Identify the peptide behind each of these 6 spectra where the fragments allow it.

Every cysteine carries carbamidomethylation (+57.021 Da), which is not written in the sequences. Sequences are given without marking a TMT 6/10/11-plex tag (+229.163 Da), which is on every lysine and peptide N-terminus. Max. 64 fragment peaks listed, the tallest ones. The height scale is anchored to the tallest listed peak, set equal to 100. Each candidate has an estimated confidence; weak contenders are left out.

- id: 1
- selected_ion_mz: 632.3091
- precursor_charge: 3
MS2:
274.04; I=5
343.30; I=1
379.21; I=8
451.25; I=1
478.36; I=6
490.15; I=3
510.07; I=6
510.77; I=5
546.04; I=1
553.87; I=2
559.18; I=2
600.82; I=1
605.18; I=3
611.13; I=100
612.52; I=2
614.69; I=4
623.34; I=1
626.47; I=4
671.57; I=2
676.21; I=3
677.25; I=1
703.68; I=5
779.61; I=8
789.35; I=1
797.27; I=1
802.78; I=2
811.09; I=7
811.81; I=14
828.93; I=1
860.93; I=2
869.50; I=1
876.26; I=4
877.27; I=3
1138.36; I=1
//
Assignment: ARANDM(+15.99)DSIGESEVR
Assignment confidence: confident
Runners-up: none close
Modified residues: oxidation on M6 | Matched intensity: 22% | Organism: Saccharomyces cerevisiae
Fragment annotation: y(2) 274.04; y(4) 490.15; y(6) 676.21; y(7) 789.35; y(8) 876.26; y(10) 1138.36; b(5)^2 379.21; b(13)^2 811.81; precursor-H2O^3 626.47; y(6)+i 677.25; y(8)+i 877.27

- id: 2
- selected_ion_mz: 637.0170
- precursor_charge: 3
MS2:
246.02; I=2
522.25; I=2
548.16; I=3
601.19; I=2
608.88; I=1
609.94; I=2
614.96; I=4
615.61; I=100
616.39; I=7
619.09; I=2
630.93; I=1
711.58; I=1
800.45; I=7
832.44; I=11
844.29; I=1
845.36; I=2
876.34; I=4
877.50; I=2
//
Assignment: no confident match

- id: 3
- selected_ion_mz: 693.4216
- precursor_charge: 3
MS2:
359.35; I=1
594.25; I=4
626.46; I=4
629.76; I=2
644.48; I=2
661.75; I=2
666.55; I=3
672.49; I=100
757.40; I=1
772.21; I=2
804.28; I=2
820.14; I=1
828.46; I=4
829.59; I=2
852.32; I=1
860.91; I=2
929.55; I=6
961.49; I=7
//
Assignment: no confident match

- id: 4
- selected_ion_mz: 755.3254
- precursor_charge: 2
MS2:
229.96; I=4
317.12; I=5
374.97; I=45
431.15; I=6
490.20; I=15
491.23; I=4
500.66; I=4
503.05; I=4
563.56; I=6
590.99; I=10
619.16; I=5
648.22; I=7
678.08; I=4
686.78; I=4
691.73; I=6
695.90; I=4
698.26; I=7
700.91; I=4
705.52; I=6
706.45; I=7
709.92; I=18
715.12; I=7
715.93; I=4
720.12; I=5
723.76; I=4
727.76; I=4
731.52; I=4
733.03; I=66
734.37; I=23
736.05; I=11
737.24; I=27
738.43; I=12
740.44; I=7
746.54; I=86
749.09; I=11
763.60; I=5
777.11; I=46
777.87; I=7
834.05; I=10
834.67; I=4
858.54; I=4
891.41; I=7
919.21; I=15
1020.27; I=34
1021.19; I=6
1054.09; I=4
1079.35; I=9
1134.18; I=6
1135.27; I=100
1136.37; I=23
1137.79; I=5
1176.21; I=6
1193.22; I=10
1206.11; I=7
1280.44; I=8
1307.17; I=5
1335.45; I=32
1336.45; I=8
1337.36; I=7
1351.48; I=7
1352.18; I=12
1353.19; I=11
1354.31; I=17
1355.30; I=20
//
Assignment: SNCGEGGEDAER
Assignment confidence: confident
Runners-up: none close
Modified residues: only the fixed ones | Matched intensity: 65% | Organism: Saccharomyces cerevisiae
Fragment annotation: y(3) 374.97; y(4) 490.20; y(5) 619.16; y(7) 733.03; y(9) 919.21; y(10) 1079.35; y(11) 1193.22; b(1) 317.12; b(2) 431.15; b(3) 590.99; b(4) 648.22; b(5) 777.11; b(6) 834.05; b(8) 1020.27; b(9) 1135.27; b(10) 1206.11; b(11) 1335.45; y(7)-H2O 715.12; y(11)-NH3 1176.21; a(5) 749.09; precursor-H2O^2 746.54; y(4)+i 491.23; b(8)+i 1021.19; b(9)+i 1136.37; b(11)+i 1336.45

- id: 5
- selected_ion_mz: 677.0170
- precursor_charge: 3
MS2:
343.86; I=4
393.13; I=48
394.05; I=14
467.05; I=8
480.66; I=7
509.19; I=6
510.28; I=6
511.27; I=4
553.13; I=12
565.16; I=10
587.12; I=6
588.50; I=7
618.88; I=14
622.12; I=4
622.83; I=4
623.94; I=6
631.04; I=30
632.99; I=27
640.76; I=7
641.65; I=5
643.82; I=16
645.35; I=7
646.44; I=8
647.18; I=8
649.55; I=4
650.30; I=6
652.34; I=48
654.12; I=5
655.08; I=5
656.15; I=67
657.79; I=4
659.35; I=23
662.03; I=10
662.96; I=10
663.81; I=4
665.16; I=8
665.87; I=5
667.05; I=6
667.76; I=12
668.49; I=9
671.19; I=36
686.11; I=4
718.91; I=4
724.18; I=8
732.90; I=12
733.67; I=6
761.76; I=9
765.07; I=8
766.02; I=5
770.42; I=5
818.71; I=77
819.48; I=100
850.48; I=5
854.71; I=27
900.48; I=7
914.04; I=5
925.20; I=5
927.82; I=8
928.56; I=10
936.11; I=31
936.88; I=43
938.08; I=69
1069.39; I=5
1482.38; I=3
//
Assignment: KVGGCGSCSLGDAFR
Assignment confidence: confident
Runners-up: none close
Modified residues: only the fixed ones | Matched intensity: 33% | Organism: Saccharomyces cerevisiae
Fragment annotation: y(3) 393.13; y(5) 565.16; y(10) 1069.39; y(12)^2 643.82; b(2)^2 343.86; b(7)^2 553.13; b(8)^2 632.99; b(10)^2 732.90; b(11)^2 761.76; b(12)^2 818.71; b(13)^2 854.71; b(2)-H2O 668.49; b(8)-H2O^2 623.94; b(9)-H2O^2 or b(9)-NH3^2 667.76; precursor-H2O^3 671.19; y(3)+i 394.05

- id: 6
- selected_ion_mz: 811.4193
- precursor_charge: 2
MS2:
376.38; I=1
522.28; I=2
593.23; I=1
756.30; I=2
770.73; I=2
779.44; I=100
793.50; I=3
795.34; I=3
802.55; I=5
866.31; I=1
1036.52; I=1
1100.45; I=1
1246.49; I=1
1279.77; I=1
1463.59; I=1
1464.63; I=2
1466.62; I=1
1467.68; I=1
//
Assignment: YEAYSQQM(+15.99)K
Assignment confidence: confident
Runners-up: none close
Modified residues: oxidation on M8 | Matched intensity: 85% | Organism: Saccharomyces cerevisiae
Fragment annotation: y(4) 779.44; b(2) 522.28; b(3) 593.23; b(4) 756.30; b(8) 1246.49; precursor-H2O^2 802.55

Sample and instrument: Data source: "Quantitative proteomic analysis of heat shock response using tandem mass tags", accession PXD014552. Sample species: Saccharomyces cerevisiae. Yeast proteome changes during the heat shock response were quantified with TMT 2-plex labelling to assess the precision of peptide-level quantitation using multinotch MS3. Each labelled mix combines two conditions, was fractionated by basic-pH reversed-phase chromatography, and was analysed as a series of fractions; three such experiments were run. The fragment scans are low resolution (about ±0.5 m/z).